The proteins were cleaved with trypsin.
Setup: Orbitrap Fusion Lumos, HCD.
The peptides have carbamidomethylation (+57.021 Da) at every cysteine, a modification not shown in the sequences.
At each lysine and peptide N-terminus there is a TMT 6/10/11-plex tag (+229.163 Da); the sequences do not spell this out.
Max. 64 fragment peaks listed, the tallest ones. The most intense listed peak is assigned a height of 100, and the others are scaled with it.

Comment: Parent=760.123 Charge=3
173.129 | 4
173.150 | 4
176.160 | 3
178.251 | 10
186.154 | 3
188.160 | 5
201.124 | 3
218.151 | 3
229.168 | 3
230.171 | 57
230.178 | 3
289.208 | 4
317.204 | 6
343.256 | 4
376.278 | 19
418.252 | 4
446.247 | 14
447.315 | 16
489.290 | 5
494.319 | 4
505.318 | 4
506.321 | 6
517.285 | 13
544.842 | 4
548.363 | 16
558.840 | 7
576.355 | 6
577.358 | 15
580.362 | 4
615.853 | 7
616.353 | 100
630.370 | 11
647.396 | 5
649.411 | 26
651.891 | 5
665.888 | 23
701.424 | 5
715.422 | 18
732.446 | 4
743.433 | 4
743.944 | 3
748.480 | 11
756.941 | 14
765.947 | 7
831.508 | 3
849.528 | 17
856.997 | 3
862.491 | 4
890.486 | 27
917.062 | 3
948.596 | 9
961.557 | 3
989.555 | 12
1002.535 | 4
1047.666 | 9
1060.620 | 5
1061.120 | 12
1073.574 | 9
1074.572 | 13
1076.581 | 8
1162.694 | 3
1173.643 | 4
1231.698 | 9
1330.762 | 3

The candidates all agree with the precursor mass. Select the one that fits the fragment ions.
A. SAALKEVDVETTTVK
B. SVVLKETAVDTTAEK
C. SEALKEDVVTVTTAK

C
b and y ion matches: 2 for A, 4 for B and 22 for C.

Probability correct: 99%
Fragment assignments: 616.35 is b7^2+ | 230.17 is cleaved tag | 649.41 is y4 | 665.89 is b8^2+ | 376.28 is y1 | 715.42 is b9^2+ | 849.53 is y6 | 447.32 is y2 | 548.36 is y3 | 446.25 is b2 | 756.94 is b10-H2O^2+ | 517.29 is b3 | 630.37 is b4 | 748.48 is y5 | 948.60 is y7 | 1231.70 is b7 | 1047.67 is y8 | 765.95 is b10^2+ | 558.84 is b6^2+ | 317.20 is b1 | 489.29 is a3 | 418.25 is a2 | 494.32 is b5^2+ | 173.13 is VT-CO internal | 289.21 is a1 | 201.12 is VT internal | 1162.69 is y9 | 917.06 is y13^2+ | 1330.76 is b8 | 857.00 is b12-H2O^2+